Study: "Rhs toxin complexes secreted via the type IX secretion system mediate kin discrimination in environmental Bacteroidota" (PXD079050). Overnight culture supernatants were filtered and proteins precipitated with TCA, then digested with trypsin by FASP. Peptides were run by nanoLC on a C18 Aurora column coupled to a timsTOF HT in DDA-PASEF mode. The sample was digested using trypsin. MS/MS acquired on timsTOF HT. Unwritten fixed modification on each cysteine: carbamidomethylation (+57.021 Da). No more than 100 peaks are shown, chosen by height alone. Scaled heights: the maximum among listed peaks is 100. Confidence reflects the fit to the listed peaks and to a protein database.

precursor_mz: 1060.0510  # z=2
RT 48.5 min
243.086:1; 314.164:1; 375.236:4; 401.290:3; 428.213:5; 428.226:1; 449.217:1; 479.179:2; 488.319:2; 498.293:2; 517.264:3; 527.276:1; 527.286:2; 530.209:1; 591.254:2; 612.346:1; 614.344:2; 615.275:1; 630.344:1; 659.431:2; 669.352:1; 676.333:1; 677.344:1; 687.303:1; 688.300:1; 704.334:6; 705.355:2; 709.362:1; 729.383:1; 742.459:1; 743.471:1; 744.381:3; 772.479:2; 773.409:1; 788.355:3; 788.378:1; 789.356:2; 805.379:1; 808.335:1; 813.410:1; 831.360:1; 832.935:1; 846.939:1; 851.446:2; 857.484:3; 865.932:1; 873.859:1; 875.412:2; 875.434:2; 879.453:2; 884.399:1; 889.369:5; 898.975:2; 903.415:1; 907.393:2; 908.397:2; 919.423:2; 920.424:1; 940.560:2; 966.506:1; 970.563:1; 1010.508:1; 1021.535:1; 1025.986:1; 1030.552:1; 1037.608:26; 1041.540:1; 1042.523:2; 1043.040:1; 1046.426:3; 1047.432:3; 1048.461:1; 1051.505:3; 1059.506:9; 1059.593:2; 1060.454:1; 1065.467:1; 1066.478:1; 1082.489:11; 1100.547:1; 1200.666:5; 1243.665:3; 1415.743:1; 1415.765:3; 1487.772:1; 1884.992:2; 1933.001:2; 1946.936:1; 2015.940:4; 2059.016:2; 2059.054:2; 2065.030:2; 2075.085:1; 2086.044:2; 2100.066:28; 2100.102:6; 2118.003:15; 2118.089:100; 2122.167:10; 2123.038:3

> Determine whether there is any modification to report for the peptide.
No.

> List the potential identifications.
  AYQNNLTNYPPANGLLSLR, probability 99%

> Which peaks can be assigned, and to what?
  375.236 y3
  488.319 y4
  591.254 b5
  687.303 b6-NH3
  704.334 b6
  772.479 y7
  788.355 b7-NH3
  789.356 b7-NH3 iso1
  805.379 b7
  919.423 b8
  920.424 b8 iso1
  940.560 y9
  1037.608 y10
  1065.467 b9-NH3
  1066.478 b9-NH3 iso1
  1082.489 b9
  1200.666 y11
  1415.765 y13
  1884.992 y17

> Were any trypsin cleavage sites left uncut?
Missed cleavages: none.

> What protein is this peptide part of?
Aminotransferase class I/II-fold pyridoxal phosphate-dependent enzyme (D1631_11400, A0A3M7THM3), residues 58 to 76; number of other genes with the same peptide: 1.

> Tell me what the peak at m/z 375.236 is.
m/z 375.236 represents y3, namely the last 3 residues (SLR), charge 1+.

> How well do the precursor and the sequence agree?
The m/z should be 1060.0502 in theory, so the error is +0.8 ppm.